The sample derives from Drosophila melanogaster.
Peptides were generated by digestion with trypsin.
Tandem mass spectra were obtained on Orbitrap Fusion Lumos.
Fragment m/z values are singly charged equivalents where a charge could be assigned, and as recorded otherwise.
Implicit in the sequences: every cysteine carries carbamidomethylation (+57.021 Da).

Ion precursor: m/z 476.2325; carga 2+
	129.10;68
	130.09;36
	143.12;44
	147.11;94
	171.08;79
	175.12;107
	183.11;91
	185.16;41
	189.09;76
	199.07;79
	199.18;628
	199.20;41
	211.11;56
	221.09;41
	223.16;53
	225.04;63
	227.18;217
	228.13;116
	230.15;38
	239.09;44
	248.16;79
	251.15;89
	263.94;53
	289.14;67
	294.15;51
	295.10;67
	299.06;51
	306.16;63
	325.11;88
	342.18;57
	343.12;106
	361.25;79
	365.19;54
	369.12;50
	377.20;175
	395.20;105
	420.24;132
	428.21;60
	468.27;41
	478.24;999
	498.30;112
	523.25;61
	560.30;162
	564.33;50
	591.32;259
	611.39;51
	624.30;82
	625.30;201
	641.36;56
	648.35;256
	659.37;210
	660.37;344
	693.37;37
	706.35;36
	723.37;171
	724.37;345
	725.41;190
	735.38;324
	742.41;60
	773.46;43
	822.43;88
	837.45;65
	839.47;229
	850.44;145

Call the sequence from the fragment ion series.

The precursor sits at m/z 476.2325 with charge 2+, so the neutral mass is 950.450 Da.

y-ion ladder, read starting at the C-terminus, from H2O plus a proton (19.018):
y1 175.12: +156.10 = R
y2 306.16: +131.04 = M
y3 377.20: +71.04 = A
y4 478.24: +101.04 = T
y5 591.32: +113.08 = L/I
y6 648.35: +57.03 = G
y7 735.38: +87.03 = S
End of the y ladder to MH+: 216.08 = a gap (could be D + T, or E + S, in either order)

The steps fix [216.08 Da]SGLTAMR, where a mass stands for residues that they leave open. Read L as L or I.

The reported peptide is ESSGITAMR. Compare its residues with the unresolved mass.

216.08 = ES (calculated 216.075)
Calculated mass 950.449 Da; observed 950.450 Da.

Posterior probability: 0.99
Annotation: 175.12 -> y1, 306.16 -> y2, 377.20 -> y3, 478.24 -> y4, 591.32 -> y5, 648.35 -> y6, 735.38 -> y7, 289.14 -> y2-NH3, 199.07 -> b2-H2O, 343.12 -> b4-H2O, 189.09 -> a2